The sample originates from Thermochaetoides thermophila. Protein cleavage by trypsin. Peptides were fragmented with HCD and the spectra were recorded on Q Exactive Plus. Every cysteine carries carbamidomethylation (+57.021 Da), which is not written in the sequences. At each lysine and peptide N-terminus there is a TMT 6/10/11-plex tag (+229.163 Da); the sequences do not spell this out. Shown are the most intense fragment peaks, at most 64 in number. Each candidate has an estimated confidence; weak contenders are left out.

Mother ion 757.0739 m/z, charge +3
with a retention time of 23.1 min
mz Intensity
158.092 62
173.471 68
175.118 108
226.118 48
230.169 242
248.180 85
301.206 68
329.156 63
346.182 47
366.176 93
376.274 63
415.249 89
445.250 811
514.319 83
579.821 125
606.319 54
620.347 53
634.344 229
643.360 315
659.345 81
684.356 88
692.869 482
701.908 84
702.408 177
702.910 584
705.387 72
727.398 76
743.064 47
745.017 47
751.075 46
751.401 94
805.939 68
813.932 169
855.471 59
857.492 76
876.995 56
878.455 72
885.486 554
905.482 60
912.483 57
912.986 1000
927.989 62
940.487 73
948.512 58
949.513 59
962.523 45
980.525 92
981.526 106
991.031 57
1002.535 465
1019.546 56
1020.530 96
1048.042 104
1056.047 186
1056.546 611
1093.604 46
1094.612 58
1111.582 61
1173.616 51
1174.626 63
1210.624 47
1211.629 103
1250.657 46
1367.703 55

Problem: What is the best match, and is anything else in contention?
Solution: GQVELEPERPFVVDVGGGR
Match confidence: very strong

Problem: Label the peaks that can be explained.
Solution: 158.092: y1-NH3, 175.118: y1, 230.169: whole tag, 329.156: y4-NH3, 346.182: y4, 415.249: b2, 445.250: y5, 514.319: b3, 579.821: y11++, 634.344: b9++, 643.360: b4, 659.345: y7, 684.356: y13-NH3++, 692.869: y13++, 751.075: precursor-H2O+++, 751.401: precursor-NH3+++, 805.939: b12++, 813.932: y15++, 855.471: b13++, 857.492: a6, 878.455: y16++, 885.486: b6, 905.482: y9, 912.986: b14++, 927.989: y17++, 962.523: b15++, 991.031: b16++, 1002.535: y10, 1019.546: b17++, 1111.582: b8, 1250.657: b9-NH3, 1367.703: y13-NH3

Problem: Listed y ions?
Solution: y1, y4, y5, y7, y9, y10, y11, y13, y15, y16 and y17.

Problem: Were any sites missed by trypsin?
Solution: No missed sites.

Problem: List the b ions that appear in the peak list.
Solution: b2, b3, b4, b6, b8, b9, b12, b13, b14, b15, b16 and b17.

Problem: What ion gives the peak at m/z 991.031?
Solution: At m/z 991.031 the ion is b16++, which denotes the first 16 residues (GQVELEPERPFVVDVG), charge 2+.